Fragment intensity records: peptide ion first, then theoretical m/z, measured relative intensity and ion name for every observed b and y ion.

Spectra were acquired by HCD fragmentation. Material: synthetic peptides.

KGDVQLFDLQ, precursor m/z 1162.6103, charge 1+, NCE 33
[147.076, 180] "y1"
[260.160, 120] "y2"
[301.151, 230] "b3"
[400.219, 170] "b4"
[522.256, 50] "y4"
[528.278, 380] "b5"
[635.340, 40] "y5"
[641.362, 659] "b6"
[763.398, 80] "y6"
[788.430, 589] "b7"
[903.457, 999] "b8"
[1016.541, 480] "b9"

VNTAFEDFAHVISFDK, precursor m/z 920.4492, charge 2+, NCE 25
[147.113, 295] "y1"
[214.119, 340] "b2"
[262.140, 295] "y2"
[315.166, 454] "b3"
[386.203, 182] "b4"
[409.208, 136] "y3"
[496.240, 999] "y4"
[533.272, 136] "b5"
[609.324, 522] "y5"
[708.393, 182] "y6"
[727.851, 250] "y12²⁺"
[763.370, 136] "y13²⁺"
[777.341, 159] "b7"
[813.894, 885] "y14²⁺"
[845.452, 477] "y7"
[870.915, 590] "y15²⁺"
[916.489, 500] "y8"
[1063.557, 340] "y9"
[1132.506, 295] "b10"
[1178.584, 522] "y10"
[1231.574, 363] "b11"
[1307.627, 568] "y11"
[1344.658, 340] "b12"
[1454.695, 636] "y12"

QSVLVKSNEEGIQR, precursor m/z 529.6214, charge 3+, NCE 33
[175.119, 230] "y1"
[216.098, 110] "b2"
[303.178, 220] "y2"
[315.166, 40] "b3"
[416.262, 90] "y3"
[473.283, 779] "y4"
[530.773, 999] "y9²⁺"
[580.307, 509] "y10²⁺"
[586.301, 30] "b11²⁺"
[602.326, 450] "y5"
[636.849, 370] "y11²⁺"
[686.383, 310] "y12²⁺"
[729.899, 110] "y13²⁺"
[731.368, 200] "y6"
[845.411, 210] "y7"
[932.443, 659] "y8"
[1060.538, 190] "y9"
[1159.607, 30] "y10"

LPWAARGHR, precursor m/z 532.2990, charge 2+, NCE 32
[175.119, 999] "y1"
[211.144, 150] "b2"
[298.672, 10] "y5²⁺"
[312.178, 50] "y2"
[334.191, 30] "y6²⁺"
[369.199, 120] "y3"
[397.223, 100] "b3"
[427.231, 100] "y7²⁺"
[445.243, 30] "b8²⁺"
[468.261, 40] "b4"
[475.757, 949] "y8²⁺"
[525.300, 20] "y4"
[539.298, 20] "b5"
[596.338, 30] "y5"
[667.375, 70] "y6"
[695.399, 70] "b6"
[752.420, 40] "b7"
[853.454, 110] "y7"
[889.479, 679] "b8"
[950.507, 40] "y8"